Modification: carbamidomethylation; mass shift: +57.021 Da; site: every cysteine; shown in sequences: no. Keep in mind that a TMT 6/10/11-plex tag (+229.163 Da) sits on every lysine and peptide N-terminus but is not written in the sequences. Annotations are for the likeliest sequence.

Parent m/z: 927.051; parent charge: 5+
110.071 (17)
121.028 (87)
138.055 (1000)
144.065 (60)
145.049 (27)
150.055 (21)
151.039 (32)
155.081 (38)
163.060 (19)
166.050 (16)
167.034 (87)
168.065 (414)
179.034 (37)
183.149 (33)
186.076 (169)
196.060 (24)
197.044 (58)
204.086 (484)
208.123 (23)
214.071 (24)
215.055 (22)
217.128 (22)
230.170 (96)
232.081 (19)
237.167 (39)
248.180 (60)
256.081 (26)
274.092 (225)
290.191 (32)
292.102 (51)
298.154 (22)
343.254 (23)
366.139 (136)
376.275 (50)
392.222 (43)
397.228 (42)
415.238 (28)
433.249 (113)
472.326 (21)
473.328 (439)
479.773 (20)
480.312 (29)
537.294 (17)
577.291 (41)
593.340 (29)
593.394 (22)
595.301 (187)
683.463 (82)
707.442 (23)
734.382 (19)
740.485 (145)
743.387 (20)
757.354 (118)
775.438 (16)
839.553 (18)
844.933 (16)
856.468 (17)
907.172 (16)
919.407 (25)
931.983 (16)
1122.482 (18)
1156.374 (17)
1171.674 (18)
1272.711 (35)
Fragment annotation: no ion series assigned
Possible sequences: not identified

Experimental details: The sample was obtained from Homo sapiens. Lenticule stroma pooled, SDT lysis, FASP trypsin digestion, TMT labelling (6 channels), high-pH reversed-phase fractionation; nano-LC C18, Q Exactive positive mode, data-dependent top-10 HCD. Conditions of this sample: run type: fraction series; material: corneal stroma tissue (surgical lenticule); clinical group: myopia; tmt channels: low myopia (3 pools) and high myopia (3 pools); fraction: fraction 11. Proteins were proteolysed with trypsin. Recorded with HCD fragmentation (instrument: Q Exactive).